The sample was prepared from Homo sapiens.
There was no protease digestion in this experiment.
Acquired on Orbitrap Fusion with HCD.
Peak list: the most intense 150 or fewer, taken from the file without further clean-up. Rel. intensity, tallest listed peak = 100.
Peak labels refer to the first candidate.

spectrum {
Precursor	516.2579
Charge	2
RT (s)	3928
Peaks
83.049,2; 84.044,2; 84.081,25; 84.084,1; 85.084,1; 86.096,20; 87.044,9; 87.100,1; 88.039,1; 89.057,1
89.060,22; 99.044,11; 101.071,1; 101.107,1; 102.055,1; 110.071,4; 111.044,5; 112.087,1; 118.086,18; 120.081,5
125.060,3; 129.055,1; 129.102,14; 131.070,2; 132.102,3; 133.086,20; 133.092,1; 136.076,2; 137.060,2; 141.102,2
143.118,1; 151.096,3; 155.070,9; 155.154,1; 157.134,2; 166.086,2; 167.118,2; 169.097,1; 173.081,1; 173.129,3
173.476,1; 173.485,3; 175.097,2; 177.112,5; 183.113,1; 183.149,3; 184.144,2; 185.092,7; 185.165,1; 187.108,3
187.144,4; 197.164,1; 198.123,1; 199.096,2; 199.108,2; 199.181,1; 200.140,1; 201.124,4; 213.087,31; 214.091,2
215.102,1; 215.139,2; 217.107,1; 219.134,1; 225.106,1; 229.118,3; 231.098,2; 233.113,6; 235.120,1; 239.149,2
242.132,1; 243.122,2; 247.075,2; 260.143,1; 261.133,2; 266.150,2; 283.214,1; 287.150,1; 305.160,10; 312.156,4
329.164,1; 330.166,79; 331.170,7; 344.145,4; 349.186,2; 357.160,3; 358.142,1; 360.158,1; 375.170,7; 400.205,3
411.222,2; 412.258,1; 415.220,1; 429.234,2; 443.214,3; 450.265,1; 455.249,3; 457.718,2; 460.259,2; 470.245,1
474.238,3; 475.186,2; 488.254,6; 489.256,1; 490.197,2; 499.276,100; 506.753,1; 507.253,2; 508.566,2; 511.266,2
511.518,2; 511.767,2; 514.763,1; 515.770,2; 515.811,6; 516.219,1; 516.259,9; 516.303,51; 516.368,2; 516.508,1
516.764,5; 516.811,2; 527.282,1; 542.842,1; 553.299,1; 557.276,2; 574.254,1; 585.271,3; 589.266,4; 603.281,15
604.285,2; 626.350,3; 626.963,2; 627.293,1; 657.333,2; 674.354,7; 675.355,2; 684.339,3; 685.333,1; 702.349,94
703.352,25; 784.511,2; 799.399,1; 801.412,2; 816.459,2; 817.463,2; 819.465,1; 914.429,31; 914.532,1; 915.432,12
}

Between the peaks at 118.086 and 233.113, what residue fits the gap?
The observed gap, 115.027, agrees with the residue mass of aspartate (D), 115.027.

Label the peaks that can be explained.
ion	m/z
imm(K-NH3)	84.081
imm(K-NH3) M+1	85.084
imm(L/I)	86.096
imm(L/I) M+1	87.100
imm(D)	88.039
a(1)	101.107
y(1)	118.086
internal-PD-CO	185.092
internal-DI-CO	201.124
internal-PD	213.087
internal-PD M+1	214.091
y(2)-H2O	215.102
internal-DI	229.118
y(2)	233.113
b(2)-H2O	242.132
internal-MD	247.075
b(2)	260.143
y(3)-H2O	312.156
y(3)	330.166
y(3) M+1	331.170
internal-DID	344.145
b(3)-H2O	357.160
b(3)-NH3	358.142
internal-MDI	360.158
b(3)	375.170
b(7)^2	400.205
y(4)-H2O	411.222
y(4)	429.234
internal-DIDV	443.214
b(8)^2	457.718
a(4)	460.259
b(4)-H2O	470.245
internal-MDID	475.186
b(4)	488.254
b(4) M+1	489.256
precursor-H2O^2	507.253
precursor^2	516.259
b(5)-H2O	585.271
b(5)	603.281
b(5) M+1	604.285
a(6)	674.354
a(6) M+1	675.355
b(6)-H2O	684.339
b(6)	702.349
b(6) M+1	703.352
b(7)	799.399
b(8)	914.429
b(8) M+1	915.432

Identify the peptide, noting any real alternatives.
{"KMDIDVPDV": "99%"}

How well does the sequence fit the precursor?
The m/z calculates to 516.2575, so the error is +0.7 ppm.

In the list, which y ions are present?
y1, y2, y3 and y4.

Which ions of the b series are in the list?
b2, b3, b4, b5, b6, b7 and b8.